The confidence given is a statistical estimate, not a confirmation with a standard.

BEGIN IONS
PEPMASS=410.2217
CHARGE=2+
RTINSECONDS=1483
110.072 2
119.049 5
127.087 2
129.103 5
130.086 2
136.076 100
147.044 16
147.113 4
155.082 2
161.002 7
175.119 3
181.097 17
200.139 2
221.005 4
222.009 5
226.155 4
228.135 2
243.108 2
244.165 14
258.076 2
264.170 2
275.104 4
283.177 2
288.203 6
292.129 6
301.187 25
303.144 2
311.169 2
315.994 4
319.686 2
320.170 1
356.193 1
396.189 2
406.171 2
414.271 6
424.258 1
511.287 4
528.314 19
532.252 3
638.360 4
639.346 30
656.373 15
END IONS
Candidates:
1) YQNIGPK, very high
PTMs: none
Theoretical neutral mass: 818.4287 Da
Error: +0.2 ppm
Bonds covered: 6 of 6
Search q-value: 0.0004
Taxon: Homo sapiens
Order not shown by the fragments: none
Identified fragments:
| m/z | ion |
|---|---|
| 127.087 | internal GP-CO |
| 129.103 | y1-H2O+ |
| 130.086 | y1-NH3+ |
| 136.076 | imm. Y |
| 147.113 | y1+ |
| 155.082 | internal GP |
| 200.139 | internal NI-CO |
| 226.155 | y2-H2O+ |
| 228.135 | internal NI |
| 243.108 | internal QN |
| 244.165 | y2+ |
| 275.104 | b2-NH3+ |
| 283.177 | y3-H2O+ |
| 292.129 | b2+ |
| 301.187 | y3+ |
| 356.193 | internal QNI |
| 406.171 | b3+ |
| 414.271 | y4+ |
| 511.287 | y5-NH3+ |
| 528.314 | y5+ |
| 639.346 | y6-NH3+ |
| 656.373 | y6+ |

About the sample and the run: Organism(s): Homo sapiens. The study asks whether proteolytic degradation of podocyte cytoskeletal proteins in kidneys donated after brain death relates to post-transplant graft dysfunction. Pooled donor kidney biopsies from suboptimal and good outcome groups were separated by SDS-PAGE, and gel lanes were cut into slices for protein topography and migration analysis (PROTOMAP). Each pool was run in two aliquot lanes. Conditions of this sample: run type: fraction series; material: kidney cortex biopsy, pooled; fraction: gel slice 06. Peptides were generated by digestion with trypsin. The instrument was Q Exactive HF.